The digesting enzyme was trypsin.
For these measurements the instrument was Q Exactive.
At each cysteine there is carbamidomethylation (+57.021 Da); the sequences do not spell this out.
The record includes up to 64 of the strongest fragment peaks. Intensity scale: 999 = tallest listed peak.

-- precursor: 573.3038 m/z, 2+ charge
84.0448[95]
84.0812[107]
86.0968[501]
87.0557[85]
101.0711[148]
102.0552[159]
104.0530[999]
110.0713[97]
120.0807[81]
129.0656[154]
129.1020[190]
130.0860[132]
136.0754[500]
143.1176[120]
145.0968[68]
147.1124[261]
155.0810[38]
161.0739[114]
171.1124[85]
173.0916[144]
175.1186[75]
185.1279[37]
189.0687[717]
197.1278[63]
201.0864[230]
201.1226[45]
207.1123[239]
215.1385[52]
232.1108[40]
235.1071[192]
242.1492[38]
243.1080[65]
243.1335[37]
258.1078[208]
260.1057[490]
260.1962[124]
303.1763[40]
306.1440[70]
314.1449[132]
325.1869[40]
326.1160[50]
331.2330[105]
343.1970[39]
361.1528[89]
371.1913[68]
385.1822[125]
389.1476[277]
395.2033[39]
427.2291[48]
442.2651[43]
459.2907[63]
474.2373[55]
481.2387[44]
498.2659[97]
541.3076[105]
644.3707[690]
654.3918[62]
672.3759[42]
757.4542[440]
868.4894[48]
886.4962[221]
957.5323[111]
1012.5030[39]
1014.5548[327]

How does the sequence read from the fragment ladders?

The 2+ precursor at m/z 573.3038 corresponds to a neutral mass of 1144.593 Da.

y ladder (C-terminus first), start = water + proton (19.018):
y1 147.1124: +128.0946 = K
y2 260.1962: +113.0838 = L/I
y3 331.2330: +71.0368 = A
y4 459.2907: +128.0577 = Q
y6 644.3707: +185.0800 = tentatively A + N, or G + Q, order unknown
y7 757.4542: +113.0835 = L/I
y8 886.4962: +129.0420 = E
y9 957.5323: +71.0361 = A
y10 1014.5548: +57.0225 = G
Interval from the last y ion to the full peptide (MH+): 131.05 = M

Reading from the N-terminal end, the b series starts at a proton (1.007):
b2 189.0687: +188.0614 = tentatively G + M, or S + T, order unknown
b3 260.1057: +71.0370 = A
b4 389.1476: +129.0419 = E

So far the sequence reads MGAEL<gap 185.0800>QALK, with masses in place of the unread parts. I and L are not distinguished.

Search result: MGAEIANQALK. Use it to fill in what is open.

AN accounts for the 185.0800 gap (calc. 185.080).
Calculated mass 1144.591 Da; observed 1144.593 Da.

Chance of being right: 99%
Assignments: 147.1124 = y1 | 260.1962 = y2 | 331.2330 = y3 | 459.2907 = y4 | 644.3707 = y6 | 757.4542 = y7 | 886.4962 = y8 | 957.5323 = y9 | 1014.5548 = y10 | 189.0687 = b2 | 260.1057 = b3 | 389.1476 = b4 | 129.1020 = y1-H2O | 130.0860 = y1-NH3 | 442.2651 = y4-NH3 | 868.4894 = y8-H2O | 161.0739 = a2 | 232.1108 = a3 | 361.1528 = a4 | 129.0656 = internal-GA | 173.0916 = internal-AE-CO | 185.1279 = internal-IA | 201.0864 = internal-AE | 215.1385 = internal-EI-CO | 243.1080 = internal-NQ | 243.1335 = internal-EI | 258.1078 = internal-GAE | 314.1449 = internal-ANQ | 371.1913 = internal-GAEI | 385.1822 = internal-ANQA | 427.2291 = internal-IANQ | 84.0448 = Imm-E-H2O | 84.0812 = Imm-K-NH3 | 86.0968 = Imm-L/I | 87.0557 = Imm-N | 101.0711 = Imm-Q | 102.0552 = Imm-E | 104.0530 = Imm-M
Further peaks fit a co-eluting peptide: YAAVTAENDEIGSHIK [z=3] - 235.1071 = b2 | 306.1440 = b3 | 541.3076 = y5 | 654.3918 = y6 | 1012.5030 = y9